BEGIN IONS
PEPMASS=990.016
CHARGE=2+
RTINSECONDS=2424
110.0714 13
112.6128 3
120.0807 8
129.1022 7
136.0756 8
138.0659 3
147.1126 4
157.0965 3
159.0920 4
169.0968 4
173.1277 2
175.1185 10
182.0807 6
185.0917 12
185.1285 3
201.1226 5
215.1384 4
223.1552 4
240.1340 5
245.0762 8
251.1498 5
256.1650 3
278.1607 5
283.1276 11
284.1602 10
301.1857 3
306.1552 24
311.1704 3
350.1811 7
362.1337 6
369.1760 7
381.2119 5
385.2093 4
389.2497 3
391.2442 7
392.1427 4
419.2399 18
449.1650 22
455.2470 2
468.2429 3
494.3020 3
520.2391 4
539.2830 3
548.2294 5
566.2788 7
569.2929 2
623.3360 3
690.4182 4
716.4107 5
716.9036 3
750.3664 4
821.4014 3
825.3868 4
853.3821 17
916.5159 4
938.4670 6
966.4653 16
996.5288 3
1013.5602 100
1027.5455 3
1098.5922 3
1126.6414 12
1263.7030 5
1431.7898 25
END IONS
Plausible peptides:
* DEFGVPAHIPPELSTTIR, almost certain, 99%
Molecular formula: C89H139N23O28 | Bond coverage: 11 of 17 | Precursor neutral mass: 1978.017 Da
What each peak is: Imm-H 110.0714 | Imm-F 120.0807 | internal GV-CO 129.1022 | internal GV 157.0965 | internal PA 169.0968 | internal LS-CO 173.1277 | y1 175.1185 | internal LS 201.1226 | internal TI 215.1384 | internal HI-CO 223.1552 | b2 245.0762 | internal HI 251.1498 | internal PAH 306.1552 | y3 389.2497 | b3 392.1427 | internal PAHI 419.2399 | b4 449.1650 | a5 520.2391 | b5 548.2294 | y6 690.4182 | a8 825.3868 | b8 853.3821 | y8 916.5159 | a9 938.4670 | b9 966.4653 | y9-NH3 996.5288 | y9 1013.5602 | y10 1126.6414 | y11 1263.7030 | y13 1431.7898

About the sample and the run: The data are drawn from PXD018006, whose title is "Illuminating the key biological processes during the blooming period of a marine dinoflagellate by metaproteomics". Source species: Prorocentrum donghaiense. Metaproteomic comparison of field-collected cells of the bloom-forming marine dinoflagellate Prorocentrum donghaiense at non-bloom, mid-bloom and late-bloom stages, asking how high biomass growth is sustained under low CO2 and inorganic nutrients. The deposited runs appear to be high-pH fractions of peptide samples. Recorded for this sample: material: cells (field phytoplankton); setting: coastal sea, dinoflagellate bloom area; extract: tryptic peptides, high-pH reversed-phase fraction. Proteolysis: trypsin. The measurements used Q Exactive HF as the mass spectrometer and HCD for fragmentation.